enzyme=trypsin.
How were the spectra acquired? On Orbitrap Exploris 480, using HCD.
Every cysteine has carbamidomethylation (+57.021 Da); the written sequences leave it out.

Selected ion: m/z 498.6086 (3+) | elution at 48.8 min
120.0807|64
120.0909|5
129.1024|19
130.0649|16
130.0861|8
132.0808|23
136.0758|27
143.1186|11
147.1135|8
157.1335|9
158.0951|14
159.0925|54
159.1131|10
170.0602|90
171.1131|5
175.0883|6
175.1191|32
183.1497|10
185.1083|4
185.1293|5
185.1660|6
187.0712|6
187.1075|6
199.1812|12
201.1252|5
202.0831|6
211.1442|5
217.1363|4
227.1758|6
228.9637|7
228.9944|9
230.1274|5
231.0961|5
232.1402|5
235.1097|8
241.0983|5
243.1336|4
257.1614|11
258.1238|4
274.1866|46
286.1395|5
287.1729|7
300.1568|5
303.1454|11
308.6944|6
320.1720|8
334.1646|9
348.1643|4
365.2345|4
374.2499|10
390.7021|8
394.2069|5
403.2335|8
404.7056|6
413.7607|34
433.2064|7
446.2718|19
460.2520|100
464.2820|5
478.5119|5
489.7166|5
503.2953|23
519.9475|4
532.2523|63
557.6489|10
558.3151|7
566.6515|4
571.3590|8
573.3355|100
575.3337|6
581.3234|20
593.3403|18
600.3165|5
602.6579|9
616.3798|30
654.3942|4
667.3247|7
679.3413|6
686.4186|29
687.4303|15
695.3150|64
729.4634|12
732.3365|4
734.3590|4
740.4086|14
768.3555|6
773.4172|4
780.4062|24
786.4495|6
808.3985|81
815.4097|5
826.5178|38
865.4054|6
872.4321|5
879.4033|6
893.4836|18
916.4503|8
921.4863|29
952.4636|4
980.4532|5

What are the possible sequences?
#1 YRPDYLIIGEVR, very high, 99%

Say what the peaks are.
136.0758: Y immonium | 143.1186: IG-CO internal | 158.0951: y1-NH3 | 171.1131: IG internal | 175.1191: y1 | 187.0712: GE internal | 199.1812: LI-CO internal | 227.1758: LI internal | 257.1614: y2-NH3 | 274.1866: y2 | 286.1395: GEV internal | 287.1729: y5++ | 300.1568: IGE internal | 303.1454: b2-NH3 | 320.1720: b2 | 348.1643: b5++ | 403.2335: y3 | 404.7056: b6++ | 460.2520: y4 | 532.2523: b4 | 573.3355: y5 | 667.3247: a5 | 686.4186: y6 | 695.3150: b5 | 780.4062: a6 | 808.3985: b6 | 893.4836: a7 | 921.4863: b7

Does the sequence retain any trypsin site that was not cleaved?
None were missed.

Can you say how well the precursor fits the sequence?
The calculated value is m/z 498.6085, and the resulting error is +0.1 ppm.